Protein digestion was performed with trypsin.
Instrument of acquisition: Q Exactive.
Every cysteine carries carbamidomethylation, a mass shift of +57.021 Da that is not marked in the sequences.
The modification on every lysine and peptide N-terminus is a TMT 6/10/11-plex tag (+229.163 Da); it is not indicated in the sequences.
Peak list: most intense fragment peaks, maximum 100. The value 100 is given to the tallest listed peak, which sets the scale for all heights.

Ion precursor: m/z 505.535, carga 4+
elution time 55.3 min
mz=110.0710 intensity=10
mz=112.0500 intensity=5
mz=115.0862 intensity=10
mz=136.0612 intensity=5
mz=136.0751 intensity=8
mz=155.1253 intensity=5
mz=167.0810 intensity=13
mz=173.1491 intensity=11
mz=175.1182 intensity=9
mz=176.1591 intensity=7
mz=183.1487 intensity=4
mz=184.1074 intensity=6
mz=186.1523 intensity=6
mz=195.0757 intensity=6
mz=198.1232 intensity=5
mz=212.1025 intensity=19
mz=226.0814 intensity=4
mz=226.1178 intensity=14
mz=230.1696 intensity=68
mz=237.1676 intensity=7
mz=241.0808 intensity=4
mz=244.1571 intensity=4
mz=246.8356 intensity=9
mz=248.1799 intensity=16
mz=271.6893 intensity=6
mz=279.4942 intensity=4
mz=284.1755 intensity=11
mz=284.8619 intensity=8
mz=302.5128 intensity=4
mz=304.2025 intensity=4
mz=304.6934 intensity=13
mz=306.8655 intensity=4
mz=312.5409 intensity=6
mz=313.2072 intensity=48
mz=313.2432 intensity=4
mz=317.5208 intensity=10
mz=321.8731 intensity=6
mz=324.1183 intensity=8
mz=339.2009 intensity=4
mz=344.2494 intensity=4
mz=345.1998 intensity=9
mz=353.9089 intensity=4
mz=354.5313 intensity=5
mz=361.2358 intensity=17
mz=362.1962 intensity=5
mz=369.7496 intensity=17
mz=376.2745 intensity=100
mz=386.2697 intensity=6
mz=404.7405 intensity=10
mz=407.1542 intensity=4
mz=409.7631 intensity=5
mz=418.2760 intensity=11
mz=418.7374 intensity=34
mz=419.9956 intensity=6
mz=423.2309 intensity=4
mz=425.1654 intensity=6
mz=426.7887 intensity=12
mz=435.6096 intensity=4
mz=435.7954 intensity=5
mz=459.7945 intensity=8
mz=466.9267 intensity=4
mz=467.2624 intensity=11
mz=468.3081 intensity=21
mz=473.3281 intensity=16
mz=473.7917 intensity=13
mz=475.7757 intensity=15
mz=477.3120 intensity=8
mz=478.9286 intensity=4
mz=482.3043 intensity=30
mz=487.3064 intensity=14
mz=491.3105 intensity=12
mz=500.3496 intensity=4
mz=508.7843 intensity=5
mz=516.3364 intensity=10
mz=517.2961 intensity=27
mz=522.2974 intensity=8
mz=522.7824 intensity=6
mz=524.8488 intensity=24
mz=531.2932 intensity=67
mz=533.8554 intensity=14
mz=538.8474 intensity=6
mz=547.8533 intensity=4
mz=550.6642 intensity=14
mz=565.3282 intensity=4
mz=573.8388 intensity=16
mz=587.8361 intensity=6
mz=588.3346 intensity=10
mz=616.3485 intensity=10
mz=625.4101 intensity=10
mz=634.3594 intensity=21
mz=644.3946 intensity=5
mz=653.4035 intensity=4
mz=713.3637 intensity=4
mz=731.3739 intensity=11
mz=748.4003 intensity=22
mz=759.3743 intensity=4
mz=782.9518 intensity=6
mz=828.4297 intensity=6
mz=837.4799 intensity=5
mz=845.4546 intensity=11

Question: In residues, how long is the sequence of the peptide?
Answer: Number of residues: 12.

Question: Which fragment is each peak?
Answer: internal PN-CO at 184.1074; internal PQ-CO at 198.1232; internal PN at 212.1025; internal PQ at 226.1178; intact tag at 230.1696; y(2)-H2O++ at 244.1571; b(2)++ at 271.6893; b(4)+++ at 279.4942; b(3)-H3PO4++ at 313.2072; internal LPQ at 339.2009; b(6)+++ at 354.5313; b(3)++ at 362.1962; b(4)-H3PO4++ at 369.7496; y(1) at 376.2745; b(1) at 386.2697; b(5)-H3PO4++ at 418.2760; b(4)++ at 418.7374; y(5)++ at 423.2309; b(5)++ at 467.2624; b(6)-H3PO4++ at 482.3043; y(2)-H2O at 487.3064; b(6)-NH3++ at 522.7824; b(6)++ at 531.2932; b(7)-H3PO4++ at 538.8474; b(7)++ at 587.8361; y(3)-H2O at 616.3485; b(3)-H3PO4 at 625.4101; y(3) at 634.3594; b(9)-H3PO4++ at 644.3946; y(4)-NH3 at 731.3739; y(4) at 748.4003; y(5)-NH3 at 828.4297; y(5) at 845.4546

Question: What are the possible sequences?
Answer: RRT[Phospho]LPQLPNEEK
Confidence: 0.99

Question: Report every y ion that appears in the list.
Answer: y1, y3, y4 and y5.

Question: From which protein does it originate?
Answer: Centrosomal protein of 170 kDa (CEP170, Q5SW79), residues 642 to 653.

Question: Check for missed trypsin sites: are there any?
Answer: 2; cleavage was missed after R1 and R2.

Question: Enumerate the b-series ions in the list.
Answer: b1, b2, b3, b4, b5, b6 and b7.